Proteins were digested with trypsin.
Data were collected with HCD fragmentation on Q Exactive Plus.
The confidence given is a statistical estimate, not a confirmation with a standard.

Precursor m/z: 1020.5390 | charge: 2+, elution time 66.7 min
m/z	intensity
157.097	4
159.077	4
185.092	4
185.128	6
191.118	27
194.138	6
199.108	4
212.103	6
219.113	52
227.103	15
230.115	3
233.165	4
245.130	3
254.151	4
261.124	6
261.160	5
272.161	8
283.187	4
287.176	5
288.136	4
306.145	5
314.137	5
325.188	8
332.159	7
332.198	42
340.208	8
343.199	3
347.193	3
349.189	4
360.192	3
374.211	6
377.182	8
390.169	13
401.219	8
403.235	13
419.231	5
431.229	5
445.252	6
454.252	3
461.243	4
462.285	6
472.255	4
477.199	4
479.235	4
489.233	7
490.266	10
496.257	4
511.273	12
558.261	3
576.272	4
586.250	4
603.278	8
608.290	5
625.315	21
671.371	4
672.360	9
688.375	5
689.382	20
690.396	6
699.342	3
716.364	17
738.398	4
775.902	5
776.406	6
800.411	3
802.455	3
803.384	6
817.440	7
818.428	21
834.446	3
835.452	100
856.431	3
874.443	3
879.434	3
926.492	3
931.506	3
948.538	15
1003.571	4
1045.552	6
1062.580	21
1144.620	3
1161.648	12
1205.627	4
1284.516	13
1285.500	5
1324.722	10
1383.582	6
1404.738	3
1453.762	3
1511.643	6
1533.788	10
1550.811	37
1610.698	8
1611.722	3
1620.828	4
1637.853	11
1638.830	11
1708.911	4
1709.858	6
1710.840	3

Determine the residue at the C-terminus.
The residue is glutamine (Q).

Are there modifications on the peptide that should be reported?
Yep: a heavy SILAC label on K18.

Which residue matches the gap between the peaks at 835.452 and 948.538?
The spacing of 113.086 matches leucine or isoleucine (L/I), whose residue mass is 113.084.

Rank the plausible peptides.
1) AFLASPEYVNLPINGNGK[Label:13C(6)15N(2)]Q 0.99

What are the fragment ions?
mz,ion
157.097,internal-SP-CO
159.077,internal-AS
185.092,internal-SP
185.128,internal-LA
191.118,a2
194.138,internal-GK[Label:13C(6)15N(2)]
199.108,internal-PE-CO
219.113,b2
227.103,internal-PE
233.165,internal-FL-CO
254.151,internal-LAS-H2O
261.160,internal-FL
272.161,internal-LAS
283.187,y2
314.137,internal-SPE
325.188,internal-NLP
332.198,b3
340.208,y3
377.182,internal-YVN
390.169,internal-PEY
403.235,b4
419.231,internal-FLAS
454.252,y4
472.255,b5-H2O
477.199,internal-SPEY
489.233,internal-PEYV
490.266,b5
496.257,internal-PINGN
511.273,y5
603.278,internal-PEYVN
608.290,y6-NH3
625.315,y6
716.364,b7
738.398,y7
775.902,y14++
776.406,y14++ iso1
818.428,y8-NH3
835.452,y8
879.434,b8
931.506,y9-NH3
948.538,y9
1045.552,y10-NH3
1062.580,y10
1144.620,y11-NH3
1161.648,y11
1205.627,b11
1324.722,y12
1453.762,y13
1533.788,y14-NH3
1550.811,y14
1620.828,y15-NH3
1637.853,y15

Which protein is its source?
Glutathione S-transferase P (GSTP1, P09211), residues 192 to 210.

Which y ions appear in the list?
y2, y3, y4, y5, y6, y7, y8, y9, y10, y11, y12, y13, y14 and y15.

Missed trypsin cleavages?
Missed cleavages: none.

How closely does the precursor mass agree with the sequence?
Calculation gives m/z 1020.5356, hence an error of +3.3 ppm.